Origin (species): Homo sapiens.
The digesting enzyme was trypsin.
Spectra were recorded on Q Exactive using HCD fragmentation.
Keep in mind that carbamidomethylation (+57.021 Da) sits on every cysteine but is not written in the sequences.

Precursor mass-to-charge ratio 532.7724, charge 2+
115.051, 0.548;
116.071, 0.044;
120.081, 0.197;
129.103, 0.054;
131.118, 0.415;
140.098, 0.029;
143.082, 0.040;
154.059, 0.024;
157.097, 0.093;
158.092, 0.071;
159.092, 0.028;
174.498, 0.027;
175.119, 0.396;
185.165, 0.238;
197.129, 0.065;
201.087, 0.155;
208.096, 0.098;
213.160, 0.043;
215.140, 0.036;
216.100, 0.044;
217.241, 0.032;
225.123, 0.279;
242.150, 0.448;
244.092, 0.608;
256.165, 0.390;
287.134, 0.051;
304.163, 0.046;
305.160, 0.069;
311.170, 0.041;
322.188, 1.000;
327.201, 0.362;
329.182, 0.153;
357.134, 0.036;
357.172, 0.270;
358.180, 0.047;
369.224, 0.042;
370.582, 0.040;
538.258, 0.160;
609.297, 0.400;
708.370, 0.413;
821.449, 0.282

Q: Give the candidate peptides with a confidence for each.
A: [Carbamyl]-AEIEFAVSR, probability 0.85

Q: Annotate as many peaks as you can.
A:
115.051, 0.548 b1;
116.071, 0.044 ?;
120.081, 0.197 imm. F;
129.103, 0.054 ?;
131.118, 0.415 ?;
140.098, 0.029 ?;
143.082, 0.040 ?;
154.059, 0.024 ?;
157.097, 0.093 ?;
158.092, 0.071 y1-NH3;
159.092, 0.028 ?;
174.498, 0.027 ?;
175.119, 0.396 y1;
185.165, 0.238 ?;
197.129, 0.065 ?;
201.087, 0.155 ?;
208.096, 0.098 ?;
213.160, 0.043 ?;
215.140, 0.036 ?;
216.100, 0.044 a2;
217.241, 0.032 ?;
225.123, 0.279 ?;
242.150, 0.448 ?;
244.092, 0.608 b2;
256.165, 0.390 ?;
287.134, 0.051 ?;
304.163, 0.046 ?;
305.160, 0.069 ?;
311.170, 0.041 ?;
322.188, 1.000 ?;
327.201, 0.362 ?;
329.182, 0.153 a3;
357.134, 0.036 ?;
357.172, 0.270 b3;
358.180, 0.047 ?;
369.224, 0.042 ?;
370.582, 0.040 ?;
538.258, 0.160 ?;
609.297, 0.400 ?;
708.370, 0.413 y6;
821.449, 0.282 y7

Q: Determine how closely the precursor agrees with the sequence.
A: Using the theoretical m/z of 532.7722, one obtains an error of +0.4 ppm.

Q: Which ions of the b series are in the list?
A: b1, b2 and b3.